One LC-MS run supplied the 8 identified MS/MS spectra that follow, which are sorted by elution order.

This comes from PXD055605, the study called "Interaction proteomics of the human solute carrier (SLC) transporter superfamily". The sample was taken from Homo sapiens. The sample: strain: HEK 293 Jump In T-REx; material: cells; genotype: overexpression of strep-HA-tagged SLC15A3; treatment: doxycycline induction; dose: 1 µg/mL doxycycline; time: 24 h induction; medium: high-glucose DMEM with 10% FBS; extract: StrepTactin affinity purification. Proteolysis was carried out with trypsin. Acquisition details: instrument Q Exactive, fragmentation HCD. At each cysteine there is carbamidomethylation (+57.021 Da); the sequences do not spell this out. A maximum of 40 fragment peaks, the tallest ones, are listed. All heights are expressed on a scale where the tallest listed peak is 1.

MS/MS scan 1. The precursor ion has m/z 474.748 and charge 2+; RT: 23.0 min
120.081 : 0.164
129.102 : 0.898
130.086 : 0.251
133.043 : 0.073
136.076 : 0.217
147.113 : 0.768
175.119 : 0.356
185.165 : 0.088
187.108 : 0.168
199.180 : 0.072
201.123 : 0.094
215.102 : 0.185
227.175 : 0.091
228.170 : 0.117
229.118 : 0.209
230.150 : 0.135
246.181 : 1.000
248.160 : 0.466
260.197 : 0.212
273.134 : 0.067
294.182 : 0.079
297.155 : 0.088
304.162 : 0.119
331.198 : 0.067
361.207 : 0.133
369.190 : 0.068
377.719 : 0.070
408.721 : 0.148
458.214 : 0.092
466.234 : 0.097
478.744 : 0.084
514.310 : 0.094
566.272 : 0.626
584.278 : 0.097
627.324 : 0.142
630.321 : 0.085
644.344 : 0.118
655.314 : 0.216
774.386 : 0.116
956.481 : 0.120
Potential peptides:
1. RPDNTAFK (confidence 0.99)
Molecular formula: C41H65N13O13
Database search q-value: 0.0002
Measured neutral mass: 947.481 Da
Fragment annotation: 120.081: imm. F | 129.102: y1-H2O | 130.086: y1-NH3 | 147.113: y1 | 294.182: y2 | 369.190: b3 | 466.234: parent-NH3^2+ | 566.272: b5-H2O | 584.278: b5 | 627.324: a6 | 655.314: b6 | 774.386: y7-H2O

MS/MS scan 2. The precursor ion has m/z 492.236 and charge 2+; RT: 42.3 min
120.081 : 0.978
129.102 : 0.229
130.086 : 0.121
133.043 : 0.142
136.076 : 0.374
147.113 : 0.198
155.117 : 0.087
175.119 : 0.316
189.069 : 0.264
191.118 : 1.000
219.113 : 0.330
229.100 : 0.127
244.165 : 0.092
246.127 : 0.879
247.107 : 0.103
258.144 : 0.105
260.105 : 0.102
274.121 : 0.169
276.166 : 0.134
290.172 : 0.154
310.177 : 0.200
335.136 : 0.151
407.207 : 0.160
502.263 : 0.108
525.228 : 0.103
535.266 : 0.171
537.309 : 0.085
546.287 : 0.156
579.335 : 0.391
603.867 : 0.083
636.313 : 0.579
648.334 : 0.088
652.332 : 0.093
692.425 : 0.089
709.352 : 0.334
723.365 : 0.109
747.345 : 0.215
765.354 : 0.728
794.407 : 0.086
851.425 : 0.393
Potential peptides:
1. AFETQMTR (confidence 0.99)
Molecular formula: C41H66N12O14S
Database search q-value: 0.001
Measured neutral mass: 982.457 Da
Fragment annotation: 120.081: imm. F | 175.119: y1 | 191.118: a2 | 219.113: b2 | 260.105: QM internal | 276.166: y2 | 407.207: y3 | 535.266: y4 | 636.313: y5 | 747.345: y6-H2O | 765.354: y6

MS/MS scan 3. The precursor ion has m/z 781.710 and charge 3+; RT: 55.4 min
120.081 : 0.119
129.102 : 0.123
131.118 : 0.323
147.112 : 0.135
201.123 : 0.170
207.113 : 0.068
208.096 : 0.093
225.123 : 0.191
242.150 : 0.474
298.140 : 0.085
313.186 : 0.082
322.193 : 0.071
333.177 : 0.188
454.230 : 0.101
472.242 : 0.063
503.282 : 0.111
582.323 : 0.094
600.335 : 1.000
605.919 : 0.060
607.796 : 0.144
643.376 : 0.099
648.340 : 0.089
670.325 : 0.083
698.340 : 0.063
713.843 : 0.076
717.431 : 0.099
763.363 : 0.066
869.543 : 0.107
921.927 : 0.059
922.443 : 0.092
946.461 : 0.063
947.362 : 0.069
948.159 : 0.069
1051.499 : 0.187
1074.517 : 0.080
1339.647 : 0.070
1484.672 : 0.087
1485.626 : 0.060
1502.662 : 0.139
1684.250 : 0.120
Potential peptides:
1. LQASTSTEVSHQQCSVPGLGEK (confidence 0.99)
Molecular formula: C96H159N29O37S
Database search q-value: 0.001
Measured neutral mass: 2342.108 Da
Fragment annotation: 129.102: y1-H2O | 147.112: y1 | 225.123: b2-NH3 | 242.150: b2 | 313.186: b3 | 333.177: y3 | 454.230: PGLGE internal | 503.282: y5 | 582.323: y6-H2O | 600.335: y6 | 670.325: y12^2+ | 713.843: y13^2+ | 763.363: y14^2+ | 921.927: y17^2+ | 946.461: y9 | 1051.499: y20^2+ | 1074.517: y10 | 1339.647: y12

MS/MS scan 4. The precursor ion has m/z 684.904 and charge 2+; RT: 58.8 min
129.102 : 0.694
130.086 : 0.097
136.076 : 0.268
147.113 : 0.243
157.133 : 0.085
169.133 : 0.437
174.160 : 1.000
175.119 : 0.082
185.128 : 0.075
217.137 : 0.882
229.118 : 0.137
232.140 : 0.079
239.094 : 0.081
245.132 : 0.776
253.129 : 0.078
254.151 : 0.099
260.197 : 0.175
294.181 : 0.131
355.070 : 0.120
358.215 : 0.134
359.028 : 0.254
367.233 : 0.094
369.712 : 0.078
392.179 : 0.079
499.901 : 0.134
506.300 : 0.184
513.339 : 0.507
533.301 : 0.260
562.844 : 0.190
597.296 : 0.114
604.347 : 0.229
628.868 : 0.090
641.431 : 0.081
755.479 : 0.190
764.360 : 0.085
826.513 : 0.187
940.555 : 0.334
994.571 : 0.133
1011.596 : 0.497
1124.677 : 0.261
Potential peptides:
1. IMIANANKPGVLK (confidence 0.99)
Molecular formula: C61H109N17O16S
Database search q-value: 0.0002
Measured neutral mass: 1367.793 Da
Fragment annotation: 129.102: y1-H2O | 130.086: y1-NH3 | 147.113: y1 | 157.133: IA-CO internal | 185.128: IA internal | 217.137: a2 | 245.132: b2 | 254.151: PGV internal | 260.197: y2 | 358.215: b3 | 367.233: PGVL internal | 506.300: y10^2+ | 513.339: y5 | 562.844: y11^2+ | 641.431: y6 | 755.479: y7 | 826.513: y8 | 940.555: y9 | 994.571: y10-NH3 | 1011.596: y10 | 1124.677: y11

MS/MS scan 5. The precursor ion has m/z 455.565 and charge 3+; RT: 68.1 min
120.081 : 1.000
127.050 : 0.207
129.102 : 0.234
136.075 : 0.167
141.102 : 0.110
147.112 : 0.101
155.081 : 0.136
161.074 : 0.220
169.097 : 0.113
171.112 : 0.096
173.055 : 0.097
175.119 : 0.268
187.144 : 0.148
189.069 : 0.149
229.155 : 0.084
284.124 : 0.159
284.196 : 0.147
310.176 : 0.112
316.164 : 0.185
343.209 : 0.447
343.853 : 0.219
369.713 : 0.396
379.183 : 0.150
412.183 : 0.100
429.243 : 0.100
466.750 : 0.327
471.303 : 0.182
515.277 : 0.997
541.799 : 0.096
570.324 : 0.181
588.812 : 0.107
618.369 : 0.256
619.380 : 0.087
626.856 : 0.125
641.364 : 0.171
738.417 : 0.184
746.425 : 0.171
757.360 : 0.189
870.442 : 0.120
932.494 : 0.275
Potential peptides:
1. GMFPGEQFKPAR (confidence 0.99)
Molecular formula: C62H93N17O16S
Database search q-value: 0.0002
Measured neutral mass: 1363.673 Da
Fragment annotation: 120.081: imm. F | 141.102: PA-CO internal | 155.081: PG internal | 161.074: a2 | 169.097: PA internal | 175.119: y1 | 189.069: b2 | 284.124: PGE internal | 343.209: y3 | 343.853: y9^3+ | 412.183: PGEQ internal | 466.750: y8^2+ | 471.303: y4 | 515.277: y9^2+ | 588.812: y10^2+ | 618.369: y5 | 746.425: y6 | 932.494: y8

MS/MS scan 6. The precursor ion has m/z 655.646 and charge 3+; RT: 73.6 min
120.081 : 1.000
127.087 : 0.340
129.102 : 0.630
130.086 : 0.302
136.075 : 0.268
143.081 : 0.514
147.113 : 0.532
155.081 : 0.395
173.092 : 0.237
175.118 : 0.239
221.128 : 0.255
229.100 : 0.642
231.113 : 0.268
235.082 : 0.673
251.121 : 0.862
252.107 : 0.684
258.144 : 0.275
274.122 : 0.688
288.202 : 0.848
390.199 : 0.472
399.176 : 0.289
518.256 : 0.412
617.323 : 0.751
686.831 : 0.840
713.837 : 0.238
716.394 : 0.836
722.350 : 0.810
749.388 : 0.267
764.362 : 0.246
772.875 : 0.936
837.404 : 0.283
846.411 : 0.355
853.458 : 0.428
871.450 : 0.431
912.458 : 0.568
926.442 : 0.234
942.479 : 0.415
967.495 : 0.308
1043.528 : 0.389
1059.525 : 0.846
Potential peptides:
1. AAMFTAGSNFNHVVQNEK (confidence 0.99)
Molecular formula: C85H129N25O27S
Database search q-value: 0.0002
Measured neutral mass: 1963.916 Da
Fragment annotation: 120.081: imm. F | 129.102: y1-H2O | 130.086: y1-NH3 | 143.081: b2 | 147.113: y1 | 155.081: TA-H2O internal | 173.092: TA internal | 251.121: y4-NH3^2+ | 252.107: NH internal | 258.144: y2-H2O | 274.122: b3 | 390.199: y3 | 399.176: FNH internal | 518.256: y4 | 617.323: y5 | 686.831: y12^2+ | 713.837: y13-NH3^2+ | 716.394: y6 | 722.350: y13^2+ | 764.362: y14-NH3^2+ | 772.875: y14^2+ | 837.404: y15-H2O^2+ | 846.411: y15^2+ | 853.458: y7 | 967.495: y8

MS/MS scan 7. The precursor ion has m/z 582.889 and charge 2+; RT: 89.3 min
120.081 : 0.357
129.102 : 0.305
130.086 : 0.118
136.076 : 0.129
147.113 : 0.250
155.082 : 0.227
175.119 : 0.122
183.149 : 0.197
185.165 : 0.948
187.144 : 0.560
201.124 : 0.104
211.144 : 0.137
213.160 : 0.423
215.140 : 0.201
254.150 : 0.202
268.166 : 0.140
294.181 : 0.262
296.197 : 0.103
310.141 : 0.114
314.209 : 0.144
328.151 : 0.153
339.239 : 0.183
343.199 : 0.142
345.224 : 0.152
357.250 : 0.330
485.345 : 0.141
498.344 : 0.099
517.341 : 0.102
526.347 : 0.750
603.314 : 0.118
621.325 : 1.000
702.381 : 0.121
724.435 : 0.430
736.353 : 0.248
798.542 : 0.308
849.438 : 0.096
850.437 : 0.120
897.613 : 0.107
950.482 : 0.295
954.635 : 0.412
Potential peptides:
1. LPGVSLLKPLK (confidence 0.99)
Molecular formula: C56H101N13O13
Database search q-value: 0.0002
Measured neutral mass: 1163.763 Da
Fragment annotation: 129.102: y1-H2O | 130.086: y1-NH3 | 147.113: y1 | 183.149: a2 | 211.144: b2 | 254.150: PGV internal | 268.166: b3 | 296.197: SLL-H2O internal | 314.209: SLL internal | 339.239: y3-H2O | 357.250: y3 | 485.345: y4 | 517.341: y10-H2O^2+ | 526.347: y10^2+ | 798.542: y7 | 897.613: y8 | 954.635: y9

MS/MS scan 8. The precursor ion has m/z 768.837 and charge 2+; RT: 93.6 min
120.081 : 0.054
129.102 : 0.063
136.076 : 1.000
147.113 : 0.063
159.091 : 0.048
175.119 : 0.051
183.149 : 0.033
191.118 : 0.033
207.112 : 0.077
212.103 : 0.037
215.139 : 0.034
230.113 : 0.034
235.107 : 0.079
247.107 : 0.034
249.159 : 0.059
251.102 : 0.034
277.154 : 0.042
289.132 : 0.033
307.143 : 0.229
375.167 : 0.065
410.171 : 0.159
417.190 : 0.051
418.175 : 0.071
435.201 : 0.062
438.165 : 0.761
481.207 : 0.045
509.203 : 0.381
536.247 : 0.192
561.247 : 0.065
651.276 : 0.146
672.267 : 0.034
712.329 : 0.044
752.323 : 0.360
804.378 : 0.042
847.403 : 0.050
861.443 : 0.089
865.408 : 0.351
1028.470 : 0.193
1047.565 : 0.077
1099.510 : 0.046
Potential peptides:
1. [Gln->pyro-Glu]-QYYAYLTDTQCK (confidence 0.99)
Molecular formula: C69H97N15O23S
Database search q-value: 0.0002
Measured neutral mass: 1535.659 Da
Fragment annotation: 129.102: y1-H2O | 136.076: imm. Y | 147.113: y1 | 207.112: YA-CO internal | 212.103: TQ-H2O internal | 215.139: LT internal | 230.113: TQ internal | 235.107: YA internal | 247.107: a2 | 249.159: YL-CO internal | 277.154: YL internal | 289.132: y2-H2O | 307.143: y2 | 410.171: a3 | 417.190: y3-H2O | 418.175: y3-NH3 | 435.201: y3 | 438.165: b3 | 481.207: a4 | 509.203: b4 | 536.247: y4 | 651.276: y5 | 672.267: b5 | 752.323: y6 | 847.403: y7-H2O | 865.408: y7 | 1028.470: y8 | 1099.510: y9